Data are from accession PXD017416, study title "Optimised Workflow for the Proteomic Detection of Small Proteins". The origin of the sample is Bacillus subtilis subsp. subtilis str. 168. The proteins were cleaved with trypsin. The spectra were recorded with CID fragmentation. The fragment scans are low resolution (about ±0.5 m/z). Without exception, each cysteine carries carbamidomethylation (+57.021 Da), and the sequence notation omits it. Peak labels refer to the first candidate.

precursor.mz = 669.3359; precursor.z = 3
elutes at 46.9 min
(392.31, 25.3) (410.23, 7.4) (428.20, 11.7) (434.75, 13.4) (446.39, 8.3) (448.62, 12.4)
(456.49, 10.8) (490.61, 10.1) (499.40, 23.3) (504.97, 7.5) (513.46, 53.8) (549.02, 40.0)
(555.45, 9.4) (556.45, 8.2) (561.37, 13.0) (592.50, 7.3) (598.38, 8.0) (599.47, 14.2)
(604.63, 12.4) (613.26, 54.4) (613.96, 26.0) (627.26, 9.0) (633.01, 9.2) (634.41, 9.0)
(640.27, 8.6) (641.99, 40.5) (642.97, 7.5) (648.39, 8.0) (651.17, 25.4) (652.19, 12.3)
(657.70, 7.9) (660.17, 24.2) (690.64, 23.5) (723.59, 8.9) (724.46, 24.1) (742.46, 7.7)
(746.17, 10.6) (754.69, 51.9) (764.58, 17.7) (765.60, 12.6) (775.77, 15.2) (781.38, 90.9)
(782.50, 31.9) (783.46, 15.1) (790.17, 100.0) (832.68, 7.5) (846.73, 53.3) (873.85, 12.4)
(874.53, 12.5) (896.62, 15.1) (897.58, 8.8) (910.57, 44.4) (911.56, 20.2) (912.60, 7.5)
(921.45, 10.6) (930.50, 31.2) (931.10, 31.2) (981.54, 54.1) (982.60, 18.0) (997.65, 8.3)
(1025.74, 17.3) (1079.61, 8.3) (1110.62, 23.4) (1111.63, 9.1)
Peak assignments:
* 446.39 = y3+
* 561.37 = y4+
* 724.46 = y5+
* 781.38 = y6+
* 910.57 = y7+
* 981.54 = y8+
* 1110.62 = y9+
* 690.64 = y11++
* 754.69 = y12++
* 790.17 = y13++
* 846.73 = y14++
* 428.20 = b5+
* 499.40 = b6+
* 627.26 = b7+
* 392.31 = b8++
* 896.62 = b9+
* 1025.74 = b10+
* 513.46 = b10++
* 549.02 = b11++
* 613.26 = b12++
* 641.99 = b13++
* 723.59 = b14++
* 930.50 = b17++
* 410.23 = b5-H2O+
* 782.50 = y6+ isotope
* 897.58 = b9+ isotope
* 911.56 = y7+ isotope
* 982.60 = y8+ isotope
* 1111.63 = y9+ isotope
Assignment: GGAELAQRLEAEGYDWIK
Certainty: 99%
Not ruled out: none in contention
Molecular formula: C89H136N24O29
Matched intensity: 68%
Bond coverage: 13 of 17
Organism: Bacillus subtilis
Order not shown by the fragments: G1-E4, W16-I17